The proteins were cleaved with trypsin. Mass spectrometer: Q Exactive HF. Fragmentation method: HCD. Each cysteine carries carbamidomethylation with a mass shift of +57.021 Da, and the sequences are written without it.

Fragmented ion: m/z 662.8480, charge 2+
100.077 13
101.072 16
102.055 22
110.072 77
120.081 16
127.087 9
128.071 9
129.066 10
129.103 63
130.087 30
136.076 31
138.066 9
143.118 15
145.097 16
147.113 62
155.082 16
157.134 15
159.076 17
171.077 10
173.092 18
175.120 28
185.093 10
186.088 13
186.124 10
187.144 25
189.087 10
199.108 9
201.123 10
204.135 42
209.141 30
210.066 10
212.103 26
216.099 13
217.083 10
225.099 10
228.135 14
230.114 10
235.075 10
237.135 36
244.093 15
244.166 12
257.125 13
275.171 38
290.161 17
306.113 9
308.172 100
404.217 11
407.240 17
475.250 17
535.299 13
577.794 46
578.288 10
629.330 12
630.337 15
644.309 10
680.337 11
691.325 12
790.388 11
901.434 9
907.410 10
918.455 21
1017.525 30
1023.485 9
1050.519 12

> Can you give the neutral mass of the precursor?
1323.681 Da, where the mass equals 2 times (m/z − 1.00728).

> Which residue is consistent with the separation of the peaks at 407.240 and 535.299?
A residue mass of 128.059, that of glutamine (Q), matches the observed gap of 128.059.

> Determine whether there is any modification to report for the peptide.
No modification to report.

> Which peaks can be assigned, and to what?
imm(Q) 101.072, imm(E) 102.055, imm(H) 110.072, AG internal 129.066, y(1)-H2O 129.103, y(1)-NH3 130.087, a(2) 143.118, y(1) 147.113, y(2)-H2O 186.124, TD-CO internal 189.087, VT internal 201.123, y(2) 204.135, VH-CO internal 209.141, TD internal 217.083, VQ internal 228.135, VH internal 237.135, y(3) 275.171, b(3)-H2O 290.161, b(3) 308.172, y(4) 404.217, b(4) 407.240, y(5) 475.250, b(5) 535.299, y(11)^2 577.794, y(7) 691.325, y(8) 790.388, y(9)-NH3 901.434, y(9) 918.455, y(10) 1017.525, b(10) 1050.519

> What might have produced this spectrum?
AVHVQVTDAEAGK
ID confidence: confident

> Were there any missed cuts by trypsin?
No missed sites.

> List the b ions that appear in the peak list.
b3, b4, b5 and b10.